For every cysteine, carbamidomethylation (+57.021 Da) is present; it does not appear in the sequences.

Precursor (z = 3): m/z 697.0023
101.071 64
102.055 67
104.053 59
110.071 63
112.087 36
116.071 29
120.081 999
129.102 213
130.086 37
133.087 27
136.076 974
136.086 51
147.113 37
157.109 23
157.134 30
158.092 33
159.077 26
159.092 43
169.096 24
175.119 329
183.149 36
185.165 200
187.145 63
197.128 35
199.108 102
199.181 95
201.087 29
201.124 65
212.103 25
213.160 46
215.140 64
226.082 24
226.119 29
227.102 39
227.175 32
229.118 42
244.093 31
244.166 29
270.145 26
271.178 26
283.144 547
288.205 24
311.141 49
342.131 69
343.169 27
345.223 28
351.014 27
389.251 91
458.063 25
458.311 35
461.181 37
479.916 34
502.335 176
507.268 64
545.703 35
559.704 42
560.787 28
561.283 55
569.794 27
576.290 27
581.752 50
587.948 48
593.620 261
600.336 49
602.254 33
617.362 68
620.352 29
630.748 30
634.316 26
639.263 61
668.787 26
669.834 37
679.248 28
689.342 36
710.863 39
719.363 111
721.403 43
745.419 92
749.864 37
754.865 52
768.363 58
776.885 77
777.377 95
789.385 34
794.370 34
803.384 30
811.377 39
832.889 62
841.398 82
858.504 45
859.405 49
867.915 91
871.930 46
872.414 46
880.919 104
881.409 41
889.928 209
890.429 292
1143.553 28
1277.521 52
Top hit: FYPEDVAEELIQDITLR with a potassium ion in place of a proton (+37.956 Da) (unlocalised), probable
Observed mass: 2087.985 Da
Marked peaks: immonium Q (101.071), immonium E (102.055), immonium R-NH3 (112.087), immonium F (120.081), immonium Y (136.076), y(1)-H2O+ (157.109), y(1)-NH3+ (158.092), y(1)+ (175.119), int IT-CO (187.145), int IT-H2O (197.128), int PE-CO (199.108), int LI-CO (199.181), int AE (201.087), int DI-CO (201.124), int IT (215.140), int PE (227.102), int LI (227.175), int DI (229.118), int QD (244.093), y(2)-NH3+ (271.178), a(2)+ (283.144), y(2)+ (288.205), b(2)+ (311.141), int PED (342.131), y(3)+ (389.251), y(4)+ (502.335), y(9)-H2O++ (560.787), y(9)-NH3++ (561.283), y(9)++ (569.794), y(15)+++ (593.620), y(5)-NH3+ (600.336), y(5)+ (617.362), y(10)++ (634.316), y(11)++ (669.834), y(12)-NH3++ (710.863), y(12)++ (719.363), y(6)+ (745.419), y(13)-NH3++ (768.363), y(13)++ (776.885), y(14)-NH3++ (832.889), y(14)++ (841.398), y(7)+ (858.504), y(15)-H2O++ (880.919), y(15)-NH3++ (881.409), y(15)++ (889.928), y(15)++ isotope (890.429)

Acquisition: Proteolysis was carried out with trypsin. Setup: Q Exactive Plus, HCD.